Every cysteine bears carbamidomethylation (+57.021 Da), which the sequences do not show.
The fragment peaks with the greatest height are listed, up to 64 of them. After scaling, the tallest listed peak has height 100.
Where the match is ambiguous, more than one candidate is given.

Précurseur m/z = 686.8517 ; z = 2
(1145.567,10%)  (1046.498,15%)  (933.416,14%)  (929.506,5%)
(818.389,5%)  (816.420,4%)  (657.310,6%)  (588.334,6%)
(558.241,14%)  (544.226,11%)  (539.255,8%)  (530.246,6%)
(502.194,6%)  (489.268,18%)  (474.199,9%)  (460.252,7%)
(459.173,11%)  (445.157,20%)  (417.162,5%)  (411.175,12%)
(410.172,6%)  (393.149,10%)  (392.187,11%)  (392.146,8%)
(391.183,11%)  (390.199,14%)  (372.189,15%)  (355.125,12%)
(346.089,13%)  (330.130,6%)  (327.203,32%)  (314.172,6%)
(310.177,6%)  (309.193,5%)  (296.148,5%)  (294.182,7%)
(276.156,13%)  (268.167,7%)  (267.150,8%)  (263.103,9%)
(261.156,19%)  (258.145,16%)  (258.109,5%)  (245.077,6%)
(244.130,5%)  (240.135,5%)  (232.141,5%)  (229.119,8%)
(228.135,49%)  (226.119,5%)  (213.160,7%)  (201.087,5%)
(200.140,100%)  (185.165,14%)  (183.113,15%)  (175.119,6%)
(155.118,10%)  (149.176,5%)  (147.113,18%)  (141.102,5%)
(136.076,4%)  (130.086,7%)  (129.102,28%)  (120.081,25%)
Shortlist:
  NLVIDDDVVENK - 99%
Error: +0.5 ppm | Matched intensity: 59% | Backbone bonds with an ion: 9 of 11 | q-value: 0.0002 | Source protein: Cell cycle protein, FtsW/RodA/SpoVE family (rodA, D5RE35) | Location: 4-15 | Taxon: Fusobacterium nucleatum | Order taken from the database: N1-L2
Explained peaks: 147.113 -> y1 +K, 261.156 -> y2 +N, 390.199 -> y3 +E, 489.268 -> y4 +V, 588.334 -> y5 +V, 818.389 -> y7 +DD, 933.416 -> y8 +D, 1046.498 -> y9 +I, 1145.567 -> y10 +V, 228.135 -> b2 +NL, 327.203 -> b3 +V, 129.102 -> y1-H2O, 130.086 -> y1-NH3, 244.130 -> y2-NH3, 372.189 -> y3-H2O, 309.193 -> b3-H2O, 310.177 -> b3-NH3, 200.140 -> a2, 185.165 -> int. LV-CO, 213.160 -> int. LV, 229.119 -> int. ID, 314.172 -> int. DVV, 330.130 -> int. DDV, 346.089 -> int. DDD, 445.157 -> int. DDDV, 459.173 -> int. IDDD

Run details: Species: Fusobacterium nucleatum subsp. nucleatum ATCC 23726. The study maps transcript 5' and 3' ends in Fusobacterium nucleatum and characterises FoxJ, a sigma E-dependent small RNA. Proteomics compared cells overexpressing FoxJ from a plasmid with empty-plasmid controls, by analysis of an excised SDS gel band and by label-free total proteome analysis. Sample conditions: strain: ATCC 23726; material: cells; genome: NZ_CP028109.1. Peptides were generated by digestion with trypsin. Instrument = Orbitrap Fusion; fragmentation = HCD.